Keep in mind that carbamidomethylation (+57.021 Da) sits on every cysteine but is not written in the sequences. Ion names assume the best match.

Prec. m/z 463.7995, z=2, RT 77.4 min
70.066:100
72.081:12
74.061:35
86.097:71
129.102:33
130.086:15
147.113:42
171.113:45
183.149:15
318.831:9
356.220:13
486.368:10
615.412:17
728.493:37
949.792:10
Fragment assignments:
m/z 147.113: y1
m/z 486.368: y4
m/z 615.412: y5
m/z 728.493: y6
m/z 129.102: y1-H2O
m/z 130.086: y1-NH3
m/z 74.061: a1
m/z 171.113: a2
m/z 356.220: int(LEL)
m/z 70.066: imm P
m/z 86.097: imm L/I
Ranked matches:
  TPLELLLK (prob. 0.99)
Molecular formula: C44H79N9O12
Calculated mass: 925.5848 Da
Precursor neutral mass: 925.584 Da

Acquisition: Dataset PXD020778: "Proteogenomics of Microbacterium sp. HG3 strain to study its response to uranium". The sample comes from Microbacterium sp. Conditions of this sample: strain: HG3. Peptides were produced with trypsin as the protease. Acquisition was done on Q Exactive HF.